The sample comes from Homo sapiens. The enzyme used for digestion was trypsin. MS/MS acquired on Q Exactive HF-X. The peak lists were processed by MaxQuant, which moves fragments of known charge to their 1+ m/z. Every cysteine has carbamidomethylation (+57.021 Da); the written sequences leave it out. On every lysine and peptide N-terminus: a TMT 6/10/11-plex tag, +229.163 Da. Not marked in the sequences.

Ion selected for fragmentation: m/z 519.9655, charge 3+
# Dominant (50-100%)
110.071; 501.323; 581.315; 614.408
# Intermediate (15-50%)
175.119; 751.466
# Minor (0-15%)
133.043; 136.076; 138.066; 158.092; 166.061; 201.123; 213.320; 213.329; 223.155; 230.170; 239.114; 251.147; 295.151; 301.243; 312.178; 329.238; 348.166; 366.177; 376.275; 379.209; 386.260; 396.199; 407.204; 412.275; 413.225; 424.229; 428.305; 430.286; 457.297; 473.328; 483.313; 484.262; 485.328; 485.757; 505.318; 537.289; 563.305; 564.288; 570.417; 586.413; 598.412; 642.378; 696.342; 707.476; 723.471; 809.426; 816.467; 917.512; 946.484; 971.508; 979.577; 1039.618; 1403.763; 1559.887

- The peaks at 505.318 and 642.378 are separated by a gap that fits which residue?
  Observed difference: 137.060. Matching residue: histidine (H). Residue mass: 137.059.

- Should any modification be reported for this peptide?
  No, there is none to report.

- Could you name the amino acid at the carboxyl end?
  Lysine [K].

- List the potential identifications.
  VVGICGTHEK (0.99)

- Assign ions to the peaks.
  imm. H	110.071
imm. C(cam)	133.043
cleaved tag	230.170
a1	301.243
b1	329.238
y1	376.275
b2	428.305
b3	485.328
y2	505.318
y7^2	537.289
a4	570.417
b4	598.412
y3	642.378

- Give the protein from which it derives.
  Prostaglandin reductase 2 (PTGR2, Q8N8N7), residues 183 to 192.

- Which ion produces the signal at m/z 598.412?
  The peak at m/z 598.412 is b4: the first 4 residues (VVGI), charge 1+.

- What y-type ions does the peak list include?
  y1, y2, y3 and y7.

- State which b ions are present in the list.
  b1, b2, b3 and b4.